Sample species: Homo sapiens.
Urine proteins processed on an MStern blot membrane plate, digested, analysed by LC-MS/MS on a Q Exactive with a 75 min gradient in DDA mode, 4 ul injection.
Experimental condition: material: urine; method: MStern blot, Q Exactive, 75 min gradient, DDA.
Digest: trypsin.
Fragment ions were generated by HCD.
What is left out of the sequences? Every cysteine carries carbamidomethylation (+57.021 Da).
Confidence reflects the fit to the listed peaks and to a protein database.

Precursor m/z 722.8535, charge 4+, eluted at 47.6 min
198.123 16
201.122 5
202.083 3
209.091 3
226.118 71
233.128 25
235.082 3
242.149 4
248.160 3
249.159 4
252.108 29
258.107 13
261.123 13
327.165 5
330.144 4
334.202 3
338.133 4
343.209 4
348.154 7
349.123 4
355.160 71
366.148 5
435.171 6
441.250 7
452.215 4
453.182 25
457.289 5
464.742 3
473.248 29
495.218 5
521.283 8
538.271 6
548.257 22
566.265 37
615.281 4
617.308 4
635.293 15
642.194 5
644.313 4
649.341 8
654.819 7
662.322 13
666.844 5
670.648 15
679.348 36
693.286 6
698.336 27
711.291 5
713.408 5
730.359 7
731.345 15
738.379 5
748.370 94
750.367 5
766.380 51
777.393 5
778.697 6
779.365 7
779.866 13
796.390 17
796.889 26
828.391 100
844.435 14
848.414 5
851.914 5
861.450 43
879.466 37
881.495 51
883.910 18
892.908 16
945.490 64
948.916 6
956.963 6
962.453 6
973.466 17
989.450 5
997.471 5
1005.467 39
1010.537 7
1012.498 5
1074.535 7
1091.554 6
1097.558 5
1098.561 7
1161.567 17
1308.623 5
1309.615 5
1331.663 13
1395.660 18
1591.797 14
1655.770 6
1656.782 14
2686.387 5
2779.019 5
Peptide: NHNSLLSLPQEPYSFSEPAQQAM[+15.9949]RK
Assignment confidence: high, 99%
Runners-up: none
Formula: C125H194N36O41S
Monoisotopic mass: 2887.3923 Da
Precursor error: -2.6 ppm
Backbone bonds with an ion: 18 of 24
From protein: Lysosomal alpha-glucosidase (GAA, P10253)
Residues: 673-697
Species: Homo sapiens
Measured neutral mass: 2887.385 Da
Order taken from the database: N1-H2, P9-Q10, P18-A19, A22-K25
Peak annotations: 198.123: int. PQ-CO, 201.122: int. SL, 202.083: int. NS, 226.118: int. PQ, 233.128: int. PY-CO, 235.082: b2-NH3, 252.108: b2, 258.107: int. QE, 261.123: int. PY, 330.144: int. PYS-H2O, 348.154: int. PYS, 349.123: b3-NH3, 355.160: int. PQE, 366.148: b3, 435.171: b4-H2O, 441.250: y8-CH4SO^2+, 452.215: int. PQEP, 453.182: b4, 457.289: y4-CH4SO, 473.248: y8^2+, 495.218: int. PYSF, 521.283: y4, 538.271: a5, 548.257: b5-H2O, 566.265: b5, 617.308: b11^2+, 649.341: y5, 654.819: y11^2+, 662.322: b6-NH3, 670.648: y17^3+, 679.348: b6, 698.336: y12^2+, 711.291: int. PYSFSE, 748.370: b7-H2O, 766.380: b7, 777.393: y6, 779.866: y13^2+, 796.390: y14-CH4SO^2+, 796.889: y14-CH4SO^2+ 13C, 828.391: y14^2+, 861.450: b8-H2O, 879.466: b8, 881.495: y8-CH4SO, 883.910: y15-H2O^2+, 892.908: y15^2+, 945.490: y8, 973.466: y17-CH4SO^2+, 1005.467: y17^2+, 1010.537: y9-CH4SO, 1074.535: y9, 1097.558: y10-CH4SO, 1161.567: y10, 1308.623: y11, 1309.615: y11 13C, 1331.663: y12-CH4SO, 1395.660: y12, 1655.770: y14